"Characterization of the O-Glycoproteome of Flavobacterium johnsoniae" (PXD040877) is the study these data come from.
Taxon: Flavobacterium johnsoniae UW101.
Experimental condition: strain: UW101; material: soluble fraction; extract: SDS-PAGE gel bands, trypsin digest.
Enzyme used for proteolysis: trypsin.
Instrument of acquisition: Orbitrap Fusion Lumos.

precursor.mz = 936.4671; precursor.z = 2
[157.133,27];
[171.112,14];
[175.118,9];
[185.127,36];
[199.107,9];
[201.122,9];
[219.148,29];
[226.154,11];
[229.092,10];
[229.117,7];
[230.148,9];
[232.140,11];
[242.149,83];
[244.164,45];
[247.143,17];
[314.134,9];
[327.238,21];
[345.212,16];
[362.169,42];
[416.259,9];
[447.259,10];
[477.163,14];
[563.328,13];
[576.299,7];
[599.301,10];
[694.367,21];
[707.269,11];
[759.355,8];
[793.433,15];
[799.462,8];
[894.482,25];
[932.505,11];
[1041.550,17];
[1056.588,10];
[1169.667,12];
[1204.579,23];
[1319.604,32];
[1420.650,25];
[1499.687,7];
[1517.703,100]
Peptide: ALGIPTDM[+15.9949]FTVM[+15.9949]FAIGR
Match probability: 0.98
Precursor mass error: -6.7 ppm | Explained intensity: 53% | Taxon: Flavobacterium johnsoniae | Observed mass: 1870.920 Da | Residues the ladder does not order: A1-L2, M8-M12, A14-I15
Labelled peaks:
  1517.703 y13
  242.149 b3
  185.127 b2
  1319.604 y11
  157.133 a2
  1420.650 y12
  1204.579 y10
  171.112 internal LG
  563.328 y5
  232.140 y2
  175.118 y1
  314.134 internal PTD
  201.122 internal TV
  199.107 internal PT
  416.259 y4
  759.355 y13 2+
  1499.687 y13-H2O